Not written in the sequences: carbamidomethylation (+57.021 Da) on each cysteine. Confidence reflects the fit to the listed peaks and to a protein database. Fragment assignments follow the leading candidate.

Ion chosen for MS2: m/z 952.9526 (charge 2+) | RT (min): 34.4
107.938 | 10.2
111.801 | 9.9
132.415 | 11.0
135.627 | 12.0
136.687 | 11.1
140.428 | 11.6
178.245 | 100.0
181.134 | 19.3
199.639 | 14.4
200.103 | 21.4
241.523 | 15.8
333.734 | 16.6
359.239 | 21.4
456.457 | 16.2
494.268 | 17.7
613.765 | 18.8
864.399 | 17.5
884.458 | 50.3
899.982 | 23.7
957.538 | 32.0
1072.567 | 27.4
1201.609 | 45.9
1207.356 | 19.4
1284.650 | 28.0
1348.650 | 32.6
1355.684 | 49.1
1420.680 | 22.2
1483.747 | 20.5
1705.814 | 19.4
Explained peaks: 359.239 [y3], 957.538 [y8], 1072.567 [y9], 1201.609 [y10], 1348.650 [y11], 1705.814 [y15], 200.103 [b2], 1284.650 [y11-CH4SO], 1355.684 [y12-CH4SO], 1483.747 [y13-CH4SO]
Peptide: AQSAQAM(ox)EDINEELIAR, probable
Precursor error: -2.1 ppm
Bonds covered: 6 of 16

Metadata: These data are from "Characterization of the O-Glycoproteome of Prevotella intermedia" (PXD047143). The sample material stems from Prevotella intermedia ATCC 25611 = DSM 20706. Experimental condition: strain: ATCC 25611. Enzyme used for proteolysis: trypsin. The mass spectrometer was Orbitrap Fusion Lumos.